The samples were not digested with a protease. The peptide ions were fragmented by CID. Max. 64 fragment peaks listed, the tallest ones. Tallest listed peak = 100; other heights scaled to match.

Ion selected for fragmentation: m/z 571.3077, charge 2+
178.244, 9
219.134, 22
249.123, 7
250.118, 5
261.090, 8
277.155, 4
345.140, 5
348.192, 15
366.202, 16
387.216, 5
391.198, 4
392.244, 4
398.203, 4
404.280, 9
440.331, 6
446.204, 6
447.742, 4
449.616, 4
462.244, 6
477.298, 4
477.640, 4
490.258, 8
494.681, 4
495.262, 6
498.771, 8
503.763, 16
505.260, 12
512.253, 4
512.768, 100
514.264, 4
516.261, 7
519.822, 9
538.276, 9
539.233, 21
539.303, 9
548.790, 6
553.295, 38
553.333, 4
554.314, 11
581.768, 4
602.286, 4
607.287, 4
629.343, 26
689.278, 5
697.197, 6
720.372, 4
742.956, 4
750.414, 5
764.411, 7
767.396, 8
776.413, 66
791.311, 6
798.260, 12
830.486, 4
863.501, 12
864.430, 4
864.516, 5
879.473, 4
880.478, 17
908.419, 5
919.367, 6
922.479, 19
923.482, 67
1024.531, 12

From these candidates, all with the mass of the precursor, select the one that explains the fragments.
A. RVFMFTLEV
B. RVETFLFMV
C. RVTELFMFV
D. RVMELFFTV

D, which is RVMELFFTV. Matched fragment ions of the b and y series: 2 for A, 3 for B, 2 for C and 10 for D.

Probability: 99%
Peak annotations:
| m/z | ion |
|---|---|
| 219.134 | y2 |
| 366.202 | y3 |
| 387.216 | b3 |
| 516.261 | b4 |
| 629.343 | b5 |
| 776.413 | b6 |
| 923.482 | b7 |
| 462.244 | b7^2+ |
| 1024.531 | b8 |
| 512.768 | b8^2+ |
| 348.192 | y3-H2O |
| 495.262 | y4-H2O |
| 250.118 | b4-NH3^2+ |
| 503.763 | b8-H2O^2+ |
| 249.123 | int(FT) |
| 261.090 | int(ME) |